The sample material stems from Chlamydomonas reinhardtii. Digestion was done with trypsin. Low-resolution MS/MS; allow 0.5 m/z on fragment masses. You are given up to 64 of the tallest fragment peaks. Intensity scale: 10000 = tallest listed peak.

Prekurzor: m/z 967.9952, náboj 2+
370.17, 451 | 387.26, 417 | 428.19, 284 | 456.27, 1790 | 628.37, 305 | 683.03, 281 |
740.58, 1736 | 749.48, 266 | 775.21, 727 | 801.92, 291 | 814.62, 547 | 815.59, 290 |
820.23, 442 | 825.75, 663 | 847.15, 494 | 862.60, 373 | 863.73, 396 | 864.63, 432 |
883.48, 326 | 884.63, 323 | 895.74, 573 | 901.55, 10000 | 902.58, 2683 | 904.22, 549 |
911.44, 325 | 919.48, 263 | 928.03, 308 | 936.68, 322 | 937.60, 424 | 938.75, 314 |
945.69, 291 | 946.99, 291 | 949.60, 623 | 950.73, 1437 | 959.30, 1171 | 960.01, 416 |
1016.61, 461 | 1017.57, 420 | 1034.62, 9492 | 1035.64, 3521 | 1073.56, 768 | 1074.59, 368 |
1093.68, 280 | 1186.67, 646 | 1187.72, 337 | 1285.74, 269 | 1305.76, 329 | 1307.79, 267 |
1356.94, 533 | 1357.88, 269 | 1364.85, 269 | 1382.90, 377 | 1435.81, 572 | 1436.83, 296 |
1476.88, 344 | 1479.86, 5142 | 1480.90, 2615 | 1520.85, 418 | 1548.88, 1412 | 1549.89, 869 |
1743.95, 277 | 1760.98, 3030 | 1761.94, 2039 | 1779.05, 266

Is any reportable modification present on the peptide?
Negative.

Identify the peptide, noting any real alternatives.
{"GANGRPPVIGDSWGALPDR": 0.99}

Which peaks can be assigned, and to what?
370.17 -> y3-17 | 387.26 -> y3 | 456.27 -> b5 | 628.37 -> y6 | 740.58 -> y14^2+ | 749.48 -> b8 | 814.62 -> y7 | 815.59 -> y7 isotope | 847.15 -> y16^2+ | 862.60 -> b9 | 883.48 -> y8-18 | 901.55 -> y8 | 904.22 -> y17^2+ | 919.48 -> b10 | 959.30 -> prec-18^2+ | 1034.62 -> b11 | 1035.64 -> b11 isotope | 1073.56 -> y10 | 1074.59 -> y10 isotope | 1093.68 -> a12 | 1186.67 -> y11 | 1187.72 -> y11 isotope | 1285.74 -> y12 | 1307.79 -> b13 | 1382.90 -> y13 | 1435.81 -> b15 | 1436.83 -> b15 isotope | 1479.86 -> y14 | 1480.90 -> y14 isotope | 1520.85 -> a16 | 1548.88 -> b16 | 1549.89 -> b16 isotope | 1743.95 -> b18-17 | 1760.98 -> b18 | 1761.94 -> b18 isotope

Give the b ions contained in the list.
b5, b8, b9, b10, b11, b13, b15, b16 and b18.

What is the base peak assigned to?
The ion at m/z 901.55 is y8, corresponding to the last 8 residues (SWGALPDR), charge 1+.

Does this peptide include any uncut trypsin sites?
None.

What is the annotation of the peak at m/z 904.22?
At m/z 904.22 the ion is y17^2+, which denotes the last 17 residues (NGRPPVIGDSWGALPDR), charge 2+.